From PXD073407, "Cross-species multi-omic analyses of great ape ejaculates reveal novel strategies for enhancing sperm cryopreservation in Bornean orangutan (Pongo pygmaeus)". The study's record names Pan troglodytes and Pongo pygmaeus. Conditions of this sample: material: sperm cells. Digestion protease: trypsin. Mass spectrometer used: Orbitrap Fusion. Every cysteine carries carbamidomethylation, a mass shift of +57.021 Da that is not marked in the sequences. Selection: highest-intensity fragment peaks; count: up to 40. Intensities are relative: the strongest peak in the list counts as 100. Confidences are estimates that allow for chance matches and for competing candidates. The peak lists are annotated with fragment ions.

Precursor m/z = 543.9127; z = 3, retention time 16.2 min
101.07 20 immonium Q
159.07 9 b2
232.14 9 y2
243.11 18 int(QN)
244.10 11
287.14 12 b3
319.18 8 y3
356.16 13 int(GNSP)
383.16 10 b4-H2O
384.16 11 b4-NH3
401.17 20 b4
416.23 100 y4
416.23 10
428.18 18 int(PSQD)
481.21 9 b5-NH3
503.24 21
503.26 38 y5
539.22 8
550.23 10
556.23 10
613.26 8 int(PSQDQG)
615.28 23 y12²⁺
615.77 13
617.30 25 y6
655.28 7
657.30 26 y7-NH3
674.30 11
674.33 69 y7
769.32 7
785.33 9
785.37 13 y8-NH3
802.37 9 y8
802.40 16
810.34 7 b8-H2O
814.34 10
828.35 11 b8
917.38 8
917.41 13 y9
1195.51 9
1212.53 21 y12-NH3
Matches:
* GTQNPSQDQGNSPSGR, 99%
Modified residues: none
Elemental formula: C62H100N24O28
Calculated mass: 1628.7139 Da
Matched intensity: 76%
From protein: Semenogelin-2 (SEMG2, P0C7A5)
Position in protein: 138-153
Species: Pongo pygmaeus
Neutral mass: 1628.716 Da
Order taken from the database: G1-T2, P5-Q7, G15-R16